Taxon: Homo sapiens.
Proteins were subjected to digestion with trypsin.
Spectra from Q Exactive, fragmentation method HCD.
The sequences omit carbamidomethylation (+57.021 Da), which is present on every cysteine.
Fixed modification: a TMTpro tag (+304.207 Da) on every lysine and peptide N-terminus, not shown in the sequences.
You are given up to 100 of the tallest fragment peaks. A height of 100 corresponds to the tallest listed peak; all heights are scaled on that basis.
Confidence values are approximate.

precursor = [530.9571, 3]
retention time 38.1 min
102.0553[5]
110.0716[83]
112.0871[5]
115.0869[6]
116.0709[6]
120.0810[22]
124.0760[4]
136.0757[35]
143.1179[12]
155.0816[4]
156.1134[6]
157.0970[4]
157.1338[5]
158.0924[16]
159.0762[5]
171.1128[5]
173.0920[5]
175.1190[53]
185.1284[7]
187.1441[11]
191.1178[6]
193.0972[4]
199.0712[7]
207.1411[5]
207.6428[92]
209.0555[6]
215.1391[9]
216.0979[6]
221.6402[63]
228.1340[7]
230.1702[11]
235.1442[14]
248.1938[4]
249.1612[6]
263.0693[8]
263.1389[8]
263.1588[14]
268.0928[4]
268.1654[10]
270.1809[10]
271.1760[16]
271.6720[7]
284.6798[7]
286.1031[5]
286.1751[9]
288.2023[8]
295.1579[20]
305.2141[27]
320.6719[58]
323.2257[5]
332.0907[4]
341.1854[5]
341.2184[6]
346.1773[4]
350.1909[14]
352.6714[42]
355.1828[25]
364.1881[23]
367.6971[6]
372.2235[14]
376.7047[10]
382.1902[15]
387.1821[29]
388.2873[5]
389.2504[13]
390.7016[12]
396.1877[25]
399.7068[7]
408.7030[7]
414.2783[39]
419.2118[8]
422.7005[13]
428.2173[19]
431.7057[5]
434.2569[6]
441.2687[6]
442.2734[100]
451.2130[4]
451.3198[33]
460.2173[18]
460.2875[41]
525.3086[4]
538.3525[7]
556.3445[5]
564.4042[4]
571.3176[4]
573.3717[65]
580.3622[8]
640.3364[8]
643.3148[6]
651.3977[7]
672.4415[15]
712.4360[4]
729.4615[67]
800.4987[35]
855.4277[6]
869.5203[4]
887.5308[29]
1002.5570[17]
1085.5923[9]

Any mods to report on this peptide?
Reportable modification: yes; oxidation on M2 and deamidation on N3.

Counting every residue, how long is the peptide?
12 residues in total.

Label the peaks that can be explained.
175.1190 = y1 +R; 288.2023 = y2 +L; 389.2504 = y3 +T; 460.2875 = y4 +A; 573.3717 = y5 +L; 672.4415 = y6 +V; 729.4615 = y7 +G; 800.4987 = y8 +A; 887.5308 = y9 +S; 1002.5570 = y10 +N(+0.98); 442.2734 = b1 +H; 221.6402 = b1++; 295.1579 = b2++ +M(+15.99); 352.6714 = b3++ +N(+0.98); 396.1877 = b4++ +S; 431.7057 = b5++ +A; 460.2173 = b6++ +G; 158.0924 = y1-NH3; 271.1760 = y2-NH3; 372.2235 = y3-NH3; 556.3445 = y5-NH3; 712.4360 = y7-NH3; 869.5203 = y9-H2O; 1085.5923 = y11-CH4SO; 525.3086 = b2-CH4SO; 640.3364 = b3-CH4SO; 387.1821 = b4-H2O++; 422.7005 = b5-H2O++; 855.4277 = b6-CH4SO; 451.2130 = b6-H2O++; 414.2783 = a1; 155.0816 = internal AT-H2O; 157.0970 = internal GV; 157.1338 = internal LA-CO; 159.0762 = internal SA; 173.0920 = internal AT; 185.1284 = internal LA; 187.1441 = internal TL-CO; 215.1391 = internal TL; 216.0979 = internal SAG; 228.1340 = internal AGV; 263.0693 = internal M(+15.99)N(+0.98); 268.1654 = internal LAT-H2O; 270.1809 = internal GVL; 286.1751 = internal LAT; 341.2184 = internal AGVL; 110.0716 = imm H; 112.0871 = imm R-NH3; 305.2141 = whole tag

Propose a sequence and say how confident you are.
HM(+15.99)N(+0.98)SAGVLATLR, probability 99%

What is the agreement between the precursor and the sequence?
Compared with the calculated m/z (530.9579), the error amounts to -1.6 ppm.